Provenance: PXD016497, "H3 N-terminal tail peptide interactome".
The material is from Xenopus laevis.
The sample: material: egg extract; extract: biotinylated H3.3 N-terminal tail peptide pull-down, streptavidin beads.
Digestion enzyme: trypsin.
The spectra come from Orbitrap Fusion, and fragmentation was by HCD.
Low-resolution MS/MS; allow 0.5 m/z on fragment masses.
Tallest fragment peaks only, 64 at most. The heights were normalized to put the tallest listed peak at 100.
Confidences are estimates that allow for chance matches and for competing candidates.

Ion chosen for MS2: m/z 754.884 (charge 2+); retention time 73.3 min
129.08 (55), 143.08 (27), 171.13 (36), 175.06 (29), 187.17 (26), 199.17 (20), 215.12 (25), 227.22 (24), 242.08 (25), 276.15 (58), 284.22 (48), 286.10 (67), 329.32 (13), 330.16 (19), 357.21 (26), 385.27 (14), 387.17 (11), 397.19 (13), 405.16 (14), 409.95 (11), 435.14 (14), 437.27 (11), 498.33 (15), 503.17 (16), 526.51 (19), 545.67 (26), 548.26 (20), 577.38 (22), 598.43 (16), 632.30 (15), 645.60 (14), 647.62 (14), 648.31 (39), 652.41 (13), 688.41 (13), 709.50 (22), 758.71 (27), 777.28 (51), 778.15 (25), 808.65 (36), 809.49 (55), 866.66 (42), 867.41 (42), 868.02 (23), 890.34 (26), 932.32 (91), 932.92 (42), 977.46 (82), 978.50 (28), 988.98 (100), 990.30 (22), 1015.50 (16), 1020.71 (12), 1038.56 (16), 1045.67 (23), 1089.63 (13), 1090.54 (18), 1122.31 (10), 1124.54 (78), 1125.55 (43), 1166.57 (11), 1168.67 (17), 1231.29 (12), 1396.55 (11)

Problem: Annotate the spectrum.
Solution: [(175.06, "y1"), (276.15, "y2"), (577.38, "y5"), (648.31, "y6"), (777.28, "y7"), (890.34, "y8"), (977.46, "y9"), (1124.54, "y10"), (171.13, "b2"), (286.10, "b3"), (385.27, "b4"), (932.32, "b9"), (143.08, "a2"), (357.21, "a4"), (1090.54, "a11"), (778.15, "y7 13C"), (978.50, "y9 13C"), (1125.55, "y10 13C")]

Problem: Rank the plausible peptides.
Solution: LGDVFSIEASVDTR
Match probability: 99%

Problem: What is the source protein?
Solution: Zona pellucida sperm-binding protein 3 (LOC108703555, A0A8J0U2G9), residues 220 to 233.

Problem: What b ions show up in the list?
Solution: b2, b3, b4 and b9.

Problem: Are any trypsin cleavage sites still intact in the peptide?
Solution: Zero missed sites.